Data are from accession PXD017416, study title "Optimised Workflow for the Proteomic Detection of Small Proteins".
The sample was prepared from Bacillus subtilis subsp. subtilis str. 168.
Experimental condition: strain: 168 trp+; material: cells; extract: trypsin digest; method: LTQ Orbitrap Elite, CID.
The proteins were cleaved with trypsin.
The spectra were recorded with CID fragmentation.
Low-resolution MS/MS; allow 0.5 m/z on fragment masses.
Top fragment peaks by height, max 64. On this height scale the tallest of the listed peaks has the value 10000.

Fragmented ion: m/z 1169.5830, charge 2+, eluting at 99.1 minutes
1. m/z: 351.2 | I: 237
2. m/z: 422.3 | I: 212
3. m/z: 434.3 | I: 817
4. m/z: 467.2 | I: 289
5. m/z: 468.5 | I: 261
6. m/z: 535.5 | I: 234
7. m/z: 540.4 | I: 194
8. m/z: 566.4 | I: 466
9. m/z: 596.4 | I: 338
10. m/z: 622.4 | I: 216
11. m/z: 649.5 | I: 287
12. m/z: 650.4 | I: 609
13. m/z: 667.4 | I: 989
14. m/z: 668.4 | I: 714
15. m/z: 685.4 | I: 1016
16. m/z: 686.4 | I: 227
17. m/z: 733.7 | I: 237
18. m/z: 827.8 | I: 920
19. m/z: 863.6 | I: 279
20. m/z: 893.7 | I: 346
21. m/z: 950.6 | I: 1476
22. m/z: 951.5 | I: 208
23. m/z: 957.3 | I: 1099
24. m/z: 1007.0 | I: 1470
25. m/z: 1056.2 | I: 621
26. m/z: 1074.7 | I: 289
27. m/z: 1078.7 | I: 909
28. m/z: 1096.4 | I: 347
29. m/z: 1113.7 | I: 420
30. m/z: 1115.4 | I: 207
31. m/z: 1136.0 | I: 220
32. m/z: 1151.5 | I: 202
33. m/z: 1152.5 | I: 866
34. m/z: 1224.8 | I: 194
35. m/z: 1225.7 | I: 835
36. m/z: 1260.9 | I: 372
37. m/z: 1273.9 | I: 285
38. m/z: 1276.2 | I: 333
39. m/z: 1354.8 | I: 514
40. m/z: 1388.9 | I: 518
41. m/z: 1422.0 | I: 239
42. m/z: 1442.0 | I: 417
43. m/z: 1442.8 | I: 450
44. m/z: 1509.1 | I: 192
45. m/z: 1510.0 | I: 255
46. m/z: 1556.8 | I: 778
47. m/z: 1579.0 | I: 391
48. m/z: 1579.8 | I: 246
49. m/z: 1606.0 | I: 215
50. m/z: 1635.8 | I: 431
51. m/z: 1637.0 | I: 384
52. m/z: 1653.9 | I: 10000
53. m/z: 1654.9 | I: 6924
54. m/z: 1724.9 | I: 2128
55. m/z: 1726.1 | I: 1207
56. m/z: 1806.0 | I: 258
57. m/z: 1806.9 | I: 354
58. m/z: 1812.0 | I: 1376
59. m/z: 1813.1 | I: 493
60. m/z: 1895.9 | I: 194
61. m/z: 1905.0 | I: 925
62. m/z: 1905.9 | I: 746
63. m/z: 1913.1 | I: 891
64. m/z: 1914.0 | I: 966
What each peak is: 434.3 = y4, 733.7 = y7, 893.7 = y8, 950.6 = y9, 1078.7 = y10, 1225.7 = y11, 1354.8 = y12, 1556.8 = y14, 1653.9 = y15, 827.8 = y15++, 1724.9 = y16, 1812.0 = y17, 1913.1 = y18, 957.3 = y18++, 1007.0 = y19++, 1056.2 = y20++, 685.4 = b7, 1113.7 = b11, 1388.9 = b13, 1806.0 = b17, 1905.0 = b18, 1635.8 = y15-H2O, 1895.9 = y18-NH3, 596.4 = b6-H2O, 667.4 = b7-H2O, 686.4 = b7 isotope, 951.5 = y9 isotope, 1637.0 = y15-H2O isotope, 1654.9 = y15 isotope, 1726.1 = y16 isotope, 1806.9 = b17 isotope, 1813.1 = y17 isotope, 1905.9 = b18 isotope, 1914.0 = y18 isotope
Putative IDs: {"NIVVTSAPDSEFQGC(cam)TVVSSLK": "99%"}
Modified residues: carbamidomethylation on C15; Chemical formula: C100H164N26O36S; Calculated mass: 2337.1522 Da; Precursor error: -0.3 ppm; Intensity explained: 81%; Cleavages seen: 15 of 21; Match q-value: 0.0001; Taxon: Bacillus subtilis